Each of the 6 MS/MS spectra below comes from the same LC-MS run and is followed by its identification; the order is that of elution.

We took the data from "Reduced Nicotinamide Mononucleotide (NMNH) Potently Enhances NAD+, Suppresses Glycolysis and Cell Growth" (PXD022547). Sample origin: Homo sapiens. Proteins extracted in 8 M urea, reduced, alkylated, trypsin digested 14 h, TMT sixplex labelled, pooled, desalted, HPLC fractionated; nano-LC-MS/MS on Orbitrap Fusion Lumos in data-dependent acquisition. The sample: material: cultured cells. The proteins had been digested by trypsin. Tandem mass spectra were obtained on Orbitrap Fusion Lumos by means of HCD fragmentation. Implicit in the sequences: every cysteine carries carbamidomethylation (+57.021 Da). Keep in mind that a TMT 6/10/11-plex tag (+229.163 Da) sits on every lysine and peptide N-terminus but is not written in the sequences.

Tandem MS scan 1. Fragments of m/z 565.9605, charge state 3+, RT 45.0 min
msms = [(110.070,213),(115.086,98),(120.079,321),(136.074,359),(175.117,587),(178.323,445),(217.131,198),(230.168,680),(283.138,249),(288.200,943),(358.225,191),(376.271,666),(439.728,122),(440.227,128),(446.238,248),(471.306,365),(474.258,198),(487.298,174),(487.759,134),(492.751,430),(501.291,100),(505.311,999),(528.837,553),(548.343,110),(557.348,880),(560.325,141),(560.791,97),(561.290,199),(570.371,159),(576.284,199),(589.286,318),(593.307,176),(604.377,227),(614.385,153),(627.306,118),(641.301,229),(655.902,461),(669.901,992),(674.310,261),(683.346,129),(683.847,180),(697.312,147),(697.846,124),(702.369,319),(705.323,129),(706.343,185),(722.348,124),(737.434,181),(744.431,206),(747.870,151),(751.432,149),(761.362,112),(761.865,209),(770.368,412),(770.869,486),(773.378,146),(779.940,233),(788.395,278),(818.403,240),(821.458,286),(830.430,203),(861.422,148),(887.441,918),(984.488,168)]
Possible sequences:
1. SEFERLECLQR	fairly high, 90%
Calculated monoisotopic mass: 1694.8613 Da | Share of listed intensity explained: 18% | Precursor neutral mass: 1694.860 Da | Order taken from the database: S1-E2, C8-Q10
Peak assignments: {"Imm-F": 120.079, "y1": 175.117, "tag ion": 230.168, "b5++": 439.728, "b5++ 13C": 440.227, "b2": 446.238, "y7++": 487.759, "b7++": 560.791, "y4": 576.284, "b3": 593.307, "y5": 705.323, "b4": 722.348, "y6": 818.403, "b5-NH3": 861.422}

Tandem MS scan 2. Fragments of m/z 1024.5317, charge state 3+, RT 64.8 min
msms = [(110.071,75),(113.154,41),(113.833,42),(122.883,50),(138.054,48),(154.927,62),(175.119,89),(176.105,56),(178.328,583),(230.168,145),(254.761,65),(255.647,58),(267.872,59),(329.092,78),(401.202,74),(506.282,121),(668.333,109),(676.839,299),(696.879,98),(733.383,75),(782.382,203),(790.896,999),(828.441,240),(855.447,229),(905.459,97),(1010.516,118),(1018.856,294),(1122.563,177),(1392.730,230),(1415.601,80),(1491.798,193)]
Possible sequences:
1. ERPQDRPEDLDVPPALADFIHQQR	fairly high, 90%
Calculated monoisotopic mass: 3070.5787 Da | Share of listed intensity explained: 70% | Precursor neutral mass: 3070.573 Da | Order taken from the database: E1-D5, P7-D9, P13-D18, F19-Q23
Peak assignments: {"Imm-H": 110.071, "y1": 175.119, "tag ion": 230.168, "b6++": 506.282, "b9-NH3++": 668.333, "b9++": 676.839, "y12++": 696.879, "b10++": 733.383, "b11-NH3++": 782.382, "b11++": 790.896, "y6": 828.441, "b5": 855.447, "p-NH3+++": 1018.856, "b18++": 1122.563, "y12": 1392.730, "y13": 1491.798}

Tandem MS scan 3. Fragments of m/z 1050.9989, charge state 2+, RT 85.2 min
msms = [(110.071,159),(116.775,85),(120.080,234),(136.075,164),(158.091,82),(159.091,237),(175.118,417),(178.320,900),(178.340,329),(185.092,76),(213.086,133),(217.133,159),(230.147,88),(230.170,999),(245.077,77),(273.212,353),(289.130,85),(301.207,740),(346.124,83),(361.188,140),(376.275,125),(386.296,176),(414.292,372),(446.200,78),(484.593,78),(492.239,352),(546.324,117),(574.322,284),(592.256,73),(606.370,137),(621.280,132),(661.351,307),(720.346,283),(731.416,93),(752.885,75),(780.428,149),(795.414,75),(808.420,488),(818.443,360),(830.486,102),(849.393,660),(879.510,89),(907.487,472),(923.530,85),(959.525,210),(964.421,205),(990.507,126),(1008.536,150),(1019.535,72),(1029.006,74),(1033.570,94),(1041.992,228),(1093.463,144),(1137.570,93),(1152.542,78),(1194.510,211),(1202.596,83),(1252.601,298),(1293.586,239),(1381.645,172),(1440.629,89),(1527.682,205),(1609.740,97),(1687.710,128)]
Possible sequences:
1. ALCSFVTEDEVEWMR	high, 99%
Calculated monoisotopic mass: 2099.9859 Da | Share of listed intensity explained: 68% | Precursor neutral mass: 2099.983 Da | Order taken from the database: W13-M14
Peak assignments: {"Imm-F": 120.080, "y1-NH3": 158.091, "Imm-W": 159.091, "y1": 175.118, "tag ion": 230.170, "internal ED": 245.077, "a1": 273.212, "y2-NH3": 289.130, "b1": 301.207, "internal TED": 346.124, "a2": 386.296, "b2": 414.292, "y3": 492.239, "a3": 546.324, "b3": 574.322, "y4": 621.280, "b4": 661.351, "y5": 720.346, "a5": 780.428, "b5": 808.420, "y6": 849.393, "b6": 907.487, "y7": 964.421, "b7": 1008.536, "p-H2O++": 1041.992, "y8": 1093.463, "b8": 1137.570, "y9": 1194.510, "b9": 1252.601, "y10": 1293.586, "b10": 1381.645, "y11": 1440.629, "y12": 1527.682, "b12": 1609.740, "y13": 1687.710}

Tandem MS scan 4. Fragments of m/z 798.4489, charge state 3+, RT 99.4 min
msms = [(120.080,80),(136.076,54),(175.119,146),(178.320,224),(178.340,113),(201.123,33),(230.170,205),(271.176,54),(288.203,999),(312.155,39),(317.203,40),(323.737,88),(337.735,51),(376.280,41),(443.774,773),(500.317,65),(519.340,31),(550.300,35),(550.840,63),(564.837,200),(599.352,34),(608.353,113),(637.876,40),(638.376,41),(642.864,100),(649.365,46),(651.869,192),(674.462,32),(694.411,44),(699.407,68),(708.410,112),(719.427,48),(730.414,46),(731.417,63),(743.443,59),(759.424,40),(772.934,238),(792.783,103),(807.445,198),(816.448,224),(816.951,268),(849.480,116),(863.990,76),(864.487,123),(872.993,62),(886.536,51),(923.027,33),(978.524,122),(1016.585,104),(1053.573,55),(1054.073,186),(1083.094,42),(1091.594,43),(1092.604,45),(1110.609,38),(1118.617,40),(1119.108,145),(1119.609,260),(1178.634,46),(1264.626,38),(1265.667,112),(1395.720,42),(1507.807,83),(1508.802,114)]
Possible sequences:
1. SKPDLESSLESLVFDLR	high, 99%
Calculated monoisotopic mass: 2392.3255 Da | Share of listed intensity explained: 74% | Precursor neutral mass: 2392.325 Da | Order taken from the database: P3-D4, F14-D15
Peak assignments: {"Imm-F": 120.080, "y1": 175.119, "internal SL": 201.123, "tag ion": 230.170, "y2-NH3": 271.176, "y2": 288.203, "b1": 317.203, "b2++": 337.735, "b4++": 443.774, "b5++": 500.317, "y4": 550.300, "b6++": 564.837, "b7-H2O++": 599.352, "b7++": 608.353, "b8-H2O++": 642.864, "y5": 649.365, "b8++": 651.869, "b2": 674.462, "b9-H2O++": 699.407, "b9++": 708.410, "b10++": 772.934, "p-NH3+++": 792.783, "b11-H2O++": 807.445, "b11++": 816.448, "b11++ 13C": 816.951, "y7": 849.480, "b12-H2O++": 863.990, "b12-NH3++": 864.487, "b12++": 872.993, "b4": 886.536, "y8": 978.524, "b15++": 1053.573, "y9": 1091.594, "y9 13C": 1092.604, "y10": 1178.634, "y11": 1265.667, "y13": 1507.807, "y13 13C": 1508.802}

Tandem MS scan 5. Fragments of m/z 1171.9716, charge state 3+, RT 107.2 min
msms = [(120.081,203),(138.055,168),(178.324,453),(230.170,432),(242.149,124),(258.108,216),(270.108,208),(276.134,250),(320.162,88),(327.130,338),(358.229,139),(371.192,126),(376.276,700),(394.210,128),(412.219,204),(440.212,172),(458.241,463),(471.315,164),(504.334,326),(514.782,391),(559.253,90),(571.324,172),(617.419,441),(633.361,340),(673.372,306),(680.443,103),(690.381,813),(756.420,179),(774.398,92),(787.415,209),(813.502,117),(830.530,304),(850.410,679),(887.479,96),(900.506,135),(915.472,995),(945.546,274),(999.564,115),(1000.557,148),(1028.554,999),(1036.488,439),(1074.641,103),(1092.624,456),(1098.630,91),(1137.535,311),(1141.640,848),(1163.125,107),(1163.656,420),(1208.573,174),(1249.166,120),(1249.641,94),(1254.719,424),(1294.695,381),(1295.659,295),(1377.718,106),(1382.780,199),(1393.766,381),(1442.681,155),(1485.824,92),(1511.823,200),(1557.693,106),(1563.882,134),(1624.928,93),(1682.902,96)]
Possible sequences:
1. QISDNQILLQELGPGDGIVMAFDNVLQK	high, 99%
Calculated monoisotopic mass: 3512.8955 Da | Share of listed intensity explained: 60% | Precursor neutral mass: 3512.893 Da | Order taken from the database: S3-D4, G13-D16, G17-I18, N24-V25
Peak assignments: {"Imm-F": 120.081, "tag ion": 230.170, "internal QI": 242.149, "internal QE": 258.108, "internal PGD": 270.108, "internal GPGD": 327.130, "b1": 358.229, "internal LQE": 371.192, "y1": 376.276, "internal PGDGI": 440.212, "b2": 471.315, "y2": 504.334, "y3": 617.419, "b4": 673.372, "b5": 787.415, "y5-NH3": 813.502, "y5": 830.530, "a6": 887.479, "b6": 915.472, "y6": 945.546, "a7": 1000.557, "b7": 1028.554, "y7": 1092.624, "b8": 1141.640, "y8": 1163.656, "b9": 1254.719, "y9": 1294.695, "b10": 1382.780, "y10": 1393.766, "b11": 1511.823, "y12": 1563.882, "b12": 1624.928}

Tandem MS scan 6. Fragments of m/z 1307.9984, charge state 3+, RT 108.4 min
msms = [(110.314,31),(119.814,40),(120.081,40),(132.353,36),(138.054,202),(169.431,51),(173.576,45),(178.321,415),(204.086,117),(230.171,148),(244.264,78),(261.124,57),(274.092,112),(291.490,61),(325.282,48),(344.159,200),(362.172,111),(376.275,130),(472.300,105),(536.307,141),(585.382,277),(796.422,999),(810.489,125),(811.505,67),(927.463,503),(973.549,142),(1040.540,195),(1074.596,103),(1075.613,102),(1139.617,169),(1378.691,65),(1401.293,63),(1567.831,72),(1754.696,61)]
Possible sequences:
1. LELPQYTSSDSDVESPYTLIDSLVLMPYCK	fairly high, 90%
Calculated monoisotopic mass: 3920.9721 Da | Share of listed intensity explained: 68% | Precursor neutral mass: 3920.973 Da | Order taken from the database: L1-E2, P4-Q5, S8-L19, I20-L23, P27-Y28
Peak assignments: {"tag ion": 230.171, "internal PY": 261.124, "internal PYT-H2O": 344.159, "internal PYT": 362.172, "y1": 376.275, "b2": 472.300, "y2": 536.307, "b3": 585.382, "y4": 796.422, "b5": 810.489, "y5": 927.463, "b6": 973.549, "y6": 1040.540, "b7": 1074.596, "y7": 1139.617, "y11": 1567.831}